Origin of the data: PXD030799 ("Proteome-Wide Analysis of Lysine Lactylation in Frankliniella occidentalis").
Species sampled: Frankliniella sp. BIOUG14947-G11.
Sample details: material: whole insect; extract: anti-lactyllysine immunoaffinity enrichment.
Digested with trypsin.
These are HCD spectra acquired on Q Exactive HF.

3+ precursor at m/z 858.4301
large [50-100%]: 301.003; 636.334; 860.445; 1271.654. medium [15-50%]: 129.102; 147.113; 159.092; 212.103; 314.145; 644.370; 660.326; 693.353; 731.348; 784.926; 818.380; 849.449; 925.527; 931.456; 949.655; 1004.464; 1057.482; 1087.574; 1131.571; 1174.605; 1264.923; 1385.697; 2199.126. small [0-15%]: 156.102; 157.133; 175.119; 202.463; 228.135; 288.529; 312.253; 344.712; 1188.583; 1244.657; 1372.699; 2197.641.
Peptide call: NAQQFAASWAINPSGAVK(+72.02)EQQQK
Confidence: 0.75
Close rivals: none
Observed mass: 2572.268 Da
Marked peaks: y1 = 147.11, y5 = 660.33, y6 = 860.45, y9 = 1087.57, y10 = 1174.61, y11 = 1271.65, y11++ = 636.33, y12 = 1385.70, y12++ = 693.35, b3 = 314.15, b7 = 731.35, b8 = 818.38, b9 = 1004.46, b11 = 1188.58, y1-H2O = 129.10, b10-H2O = 1057.48, int NP = 212.10, int IN = 228.14, W immonium = 159.09